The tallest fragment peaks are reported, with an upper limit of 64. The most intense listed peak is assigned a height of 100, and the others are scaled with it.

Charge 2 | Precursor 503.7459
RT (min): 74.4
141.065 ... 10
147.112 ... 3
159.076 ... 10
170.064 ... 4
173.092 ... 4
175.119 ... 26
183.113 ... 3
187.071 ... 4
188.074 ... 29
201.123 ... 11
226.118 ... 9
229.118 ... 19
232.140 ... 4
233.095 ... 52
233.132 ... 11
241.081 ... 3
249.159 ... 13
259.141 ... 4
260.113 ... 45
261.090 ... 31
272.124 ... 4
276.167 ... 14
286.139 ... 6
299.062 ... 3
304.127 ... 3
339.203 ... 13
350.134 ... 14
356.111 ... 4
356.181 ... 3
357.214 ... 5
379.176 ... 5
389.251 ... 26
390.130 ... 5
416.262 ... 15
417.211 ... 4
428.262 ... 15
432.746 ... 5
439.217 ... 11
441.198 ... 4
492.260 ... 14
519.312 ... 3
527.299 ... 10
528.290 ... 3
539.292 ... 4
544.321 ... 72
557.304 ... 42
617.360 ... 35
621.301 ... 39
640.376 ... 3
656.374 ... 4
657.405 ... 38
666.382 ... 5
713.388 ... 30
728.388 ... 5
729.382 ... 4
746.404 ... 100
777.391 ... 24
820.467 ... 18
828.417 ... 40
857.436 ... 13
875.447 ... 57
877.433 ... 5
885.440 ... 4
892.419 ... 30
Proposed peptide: MEEDILTR
Confidence: 99%
PTMs: none | Formula: C41H71N11O16S | Calculated monoisotopic mass: 1005.4801 Da | Matched intensity: 35% | Backbone bonds with an ion: 6 of 7 | Protein: protein-secreting ATPase (B9G79_10890, A0A1Z3N9B2) | Species: Bdellovibrio bacteriovorus
Peak assignments: y1 175.119, a2 233.095, y2-NH3 259.141, b2 261.090, y2 276.167, y3 389.251, b3 390.130, y5 617.360, y6-H2O 728.388, y6-NH3 729.382, y6 746.404, y7-H2O 857.436, y7 875.447
Probable second peptide in the scan: ADYIQQLR [z=2] - b2 187.071, b3 350.134, y3 416.262, y4 544.321, y5 657.405, y6 820.467

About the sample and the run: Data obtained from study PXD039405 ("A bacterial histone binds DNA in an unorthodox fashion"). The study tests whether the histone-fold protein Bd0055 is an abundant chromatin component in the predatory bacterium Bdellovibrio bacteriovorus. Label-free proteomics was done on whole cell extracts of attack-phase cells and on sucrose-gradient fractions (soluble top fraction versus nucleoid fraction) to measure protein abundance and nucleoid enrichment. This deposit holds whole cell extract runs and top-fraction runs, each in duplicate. Sample conditions: organism: Bdellovibrio bacteriovorus; material: cells; extract: whole cell extract; method: Q Exactive, HCD, 120 min gradient. Protease: trypsin. The experiment used HCD for fragmentation.